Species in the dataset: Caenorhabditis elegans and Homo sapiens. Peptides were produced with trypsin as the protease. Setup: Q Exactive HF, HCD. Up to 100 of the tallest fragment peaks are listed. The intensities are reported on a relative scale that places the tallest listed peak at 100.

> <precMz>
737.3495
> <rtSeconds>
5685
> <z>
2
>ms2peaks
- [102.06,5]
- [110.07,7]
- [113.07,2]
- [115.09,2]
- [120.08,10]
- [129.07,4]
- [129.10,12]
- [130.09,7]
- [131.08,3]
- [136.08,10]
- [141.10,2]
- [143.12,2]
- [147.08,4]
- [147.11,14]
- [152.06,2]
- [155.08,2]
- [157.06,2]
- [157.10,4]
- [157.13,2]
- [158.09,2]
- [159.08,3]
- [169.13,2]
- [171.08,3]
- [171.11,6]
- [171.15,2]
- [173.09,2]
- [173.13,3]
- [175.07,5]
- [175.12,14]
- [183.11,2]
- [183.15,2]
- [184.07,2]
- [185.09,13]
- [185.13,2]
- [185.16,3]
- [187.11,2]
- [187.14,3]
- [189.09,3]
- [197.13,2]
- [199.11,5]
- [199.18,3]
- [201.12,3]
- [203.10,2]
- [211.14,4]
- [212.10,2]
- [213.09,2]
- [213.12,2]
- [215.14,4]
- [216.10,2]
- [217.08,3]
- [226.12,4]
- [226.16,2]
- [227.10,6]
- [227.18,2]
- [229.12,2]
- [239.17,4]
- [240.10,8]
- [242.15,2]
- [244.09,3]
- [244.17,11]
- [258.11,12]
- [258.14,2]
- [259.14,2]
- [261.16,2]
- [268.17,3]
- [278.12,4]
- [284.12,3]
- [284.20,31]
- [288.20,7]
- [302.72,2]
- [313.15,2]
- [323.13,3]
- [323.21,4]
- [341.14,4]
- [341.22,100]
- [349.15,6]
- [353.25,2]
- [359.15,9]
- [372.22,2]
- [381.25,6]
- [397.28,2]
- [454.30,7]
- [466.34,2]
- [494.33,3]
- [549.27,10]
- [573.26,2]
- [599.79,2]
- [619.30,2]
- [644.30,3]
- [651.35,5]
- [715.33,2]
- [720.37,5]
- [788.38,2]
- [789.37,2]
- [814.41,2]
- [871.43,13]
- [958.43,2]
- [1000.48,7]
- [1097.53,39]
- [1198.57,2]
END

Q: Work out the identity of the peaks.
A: 102.06 is imm E; 120.08 is imm F; 136.08 is imm Y; 147.08 is a2; 157.06 is b2-H2O; 158.09 is y1-NH3; 175.07 is b2; 175.12 is y1; 258.11 is b3-H2O; 284.12 is internal PEG; 288.20 is y2; 359.15 is b4-H2O; 549.27 is y9^2+; 599.79 is y10^2+; 651.35 is y5; 814.41 is y6; 871.43 is y7; 1000.48 is y8; 1097.53 is y9; 1198.57 is y10

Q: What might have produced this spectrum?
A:
- SSTTPEGYSFELR (0.99)

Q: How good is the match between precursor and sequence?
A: Compared with the calculated m/z (737.3464), the error amounts to +4.1 ppm.

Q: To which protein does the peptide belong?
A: RRM domain-containing protein (CELE_W05F2.6, Q9TYT7, Caenorhabditis elegans), residues 168 to 180.